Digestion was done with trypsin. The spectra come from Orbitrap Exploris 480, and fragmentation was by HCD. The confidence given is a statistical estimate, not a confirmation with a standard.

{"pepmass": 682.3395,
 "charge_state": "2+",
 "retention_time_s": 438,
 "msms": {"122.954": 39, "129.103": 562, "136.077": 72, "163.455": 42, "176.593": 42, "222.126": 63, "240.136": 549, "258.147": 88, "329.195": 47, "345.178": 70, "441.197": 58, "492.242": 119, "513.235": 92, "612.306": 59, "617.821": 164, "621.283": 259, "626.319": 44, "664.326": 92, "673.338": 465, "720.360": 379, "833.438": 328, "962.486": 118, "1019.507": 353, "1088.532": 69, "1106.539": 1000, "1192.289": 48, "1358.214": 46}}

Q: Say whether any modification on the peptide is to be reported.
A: None.

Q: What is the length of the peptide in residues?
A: Length: 12 residues.

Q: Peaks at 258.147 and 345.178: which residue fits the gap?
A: Here the gap is 87.031, a match for serine (S) with its residue mass of 87.032.

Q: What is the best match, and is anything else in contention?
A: EKSGEIVEETSR, 99%

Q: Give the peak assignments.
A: b2-H2O = 240.14, b2 = 258.15, b3 = 345.18, y4 = 492.24, b5-H2O = 513.24, y11^2 = 617.82, y5 = 621.28, b6-H2O = 626.32, precursor-H2O^2 = 673.34, y6 = 720.36, y7 = 833.44, y8 = 962.49, y9 = 1019.51, y10-H2O = 1088.53, y10 = 1106.54

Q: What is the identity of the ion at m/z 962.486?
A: At m/z 962.486 the ion is y8, which denotes the last 8 residues (EIVEETSR), charge 1+.

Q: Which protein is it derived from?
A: 4Fe-4S ferredoxin-type, iron-sulphur binding domain protein (DEACI_4124, A0A8S0X1U4), residues 74 to 85.

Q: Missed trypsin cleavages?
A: 1, located after K2.